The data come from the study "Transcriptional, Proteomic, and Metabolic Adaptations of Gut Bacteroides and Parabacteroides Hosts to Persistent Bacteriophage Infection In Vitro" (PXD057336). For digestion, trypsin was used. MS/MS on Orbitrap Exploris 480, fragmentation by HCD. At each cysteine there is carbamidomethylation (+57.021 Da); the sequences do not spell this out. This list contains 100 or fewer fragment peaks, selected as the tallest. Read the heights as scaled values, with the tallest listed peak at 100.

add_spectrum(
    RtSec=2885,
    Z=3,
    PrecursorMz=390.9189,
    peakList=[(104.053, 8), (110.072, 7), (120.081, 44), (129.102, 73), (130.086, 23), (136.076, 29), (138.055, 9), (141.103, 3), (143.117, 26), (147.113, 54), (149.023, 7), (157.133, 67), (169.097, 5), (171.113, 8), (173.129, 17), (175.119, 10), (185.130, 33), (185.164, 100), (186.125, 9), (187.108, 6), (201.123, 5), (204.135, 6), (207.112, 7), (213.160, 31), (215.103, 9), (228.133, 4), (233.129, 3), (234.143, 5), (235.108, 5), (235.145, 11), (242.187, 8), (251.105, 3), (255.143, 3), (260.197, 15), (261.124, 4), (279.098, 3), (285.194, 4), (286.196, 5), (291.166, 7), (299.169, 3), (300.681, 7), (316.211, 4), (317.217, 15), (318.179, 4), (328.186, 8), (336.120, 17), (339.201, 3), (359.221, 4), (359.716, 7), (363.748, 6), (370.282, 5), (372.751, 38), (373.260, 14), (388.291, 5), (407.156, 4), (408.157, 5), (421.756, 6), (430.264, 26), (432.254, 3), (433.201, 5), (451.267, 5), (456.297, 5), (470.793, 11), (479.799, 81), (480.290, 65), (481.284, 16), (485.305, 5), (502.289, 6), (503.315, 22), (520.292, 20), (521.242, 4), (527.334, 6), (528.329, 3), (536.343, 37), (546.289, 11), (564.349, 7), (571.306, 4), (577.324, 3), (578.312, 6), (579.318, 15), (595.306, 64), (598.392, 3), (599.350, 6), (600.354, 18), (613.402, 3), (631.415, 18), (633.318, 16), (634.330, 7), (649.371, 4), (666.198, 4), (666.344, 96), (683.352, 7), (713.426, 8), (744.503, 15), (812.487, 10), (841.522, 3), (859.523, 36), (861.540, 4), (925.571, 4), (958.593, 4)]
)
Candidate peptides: {"VIVDLKDKIK": 0.99}
Backbone bonds with an ion: 9 of 9
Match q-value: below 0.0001
Observed mass: 1169.735 Da
Residues the ladder does not order: none
Fragment assignments: {"a2": 185.164, "y8(2+)": 479.799, "y1-18": 129.102, "y1": 147.113, "y6(2+)": 372.751, "y9(2+)": 536.343, "y7": 859.523, "b2": 213.160, "y7(2+)": 430.264, "y1-17": 130.086, "y4": 503.315, "y5": 631.415, "y2": 260.197, "y6": 744.503, "y8-18(2+)": 470.793, "internal IVD": 328.186, "y2-18": 242.187, "y7-17(2+)": 421.756, "y9-18(2+)": 527.334, "y6-18(2+)": 363.748, "y4-18": 485.305, "y3-18": 370.282, "y3": 388.291, "y8": 958.593, "y5(2+)": 316.211, "y5-18": 613.402}